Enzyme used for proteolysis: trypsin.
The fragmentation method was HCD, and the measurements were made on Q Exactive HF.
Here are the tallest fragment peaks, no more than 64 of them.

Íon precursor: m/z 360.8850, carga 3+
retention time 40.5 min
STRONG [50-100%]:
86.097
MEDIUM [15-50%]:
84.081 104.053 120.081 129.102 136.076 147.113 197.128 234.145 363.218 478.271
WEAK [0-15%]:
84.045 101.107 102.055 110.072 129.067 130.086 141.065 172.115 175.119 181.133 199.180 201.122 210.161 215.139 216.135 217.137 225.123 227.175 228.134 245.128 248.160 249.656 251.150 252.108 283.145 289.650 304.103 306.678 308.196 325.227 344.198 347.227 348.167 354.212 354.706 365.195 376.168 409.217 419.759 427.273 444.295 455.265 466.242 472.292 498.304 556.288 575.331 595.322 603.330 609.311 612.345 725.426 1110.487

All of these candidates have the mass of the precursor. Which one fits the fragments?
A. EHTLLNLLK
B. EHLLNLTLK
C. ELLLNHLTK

Best fit: C
Count the b and y ions that match: 1 for A, 1 for B and 9 for C.

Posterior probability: 99%
Explained peaks: 86.097 (Imm-L/I); 84.081 (Imm-K-NH3); 129.102 (y(1)-H2O); 147.113 (y(1)); 363.218 (y(6)(2+)); 612.345 (y(5)); 130.086 (y(1)-NH3); 215.139 (a(2)); 365.195 (LNH internal); 306.678 (y(5)(2+)); 419.759 (y(7)(2+)); 84.045 (Imm-E-H2O); 725.426 (y(6)); 498.304 (y(4)); 595.322 (y(5)-NH3); 248.160 (y(2)); 354.706 (y(6)-NH3(2+)); 225.123 (b(2)-H2O); 102.055 (a(1)); 110.072 (Imm-H); 249.656 (y(4)(2+)); 354.212 (y(6)-H2O(2+)); 101.107 (Imm-K); 466.242 (NHLT internal)
Likely interfering peptide: KVPFMMISK [z=3] - 234.145 (y(2)); 347.227 (y(3)); 472.292 (b(4)); 478.271 (y(4)); 603.330 (b(5)); 609.311 (y(5))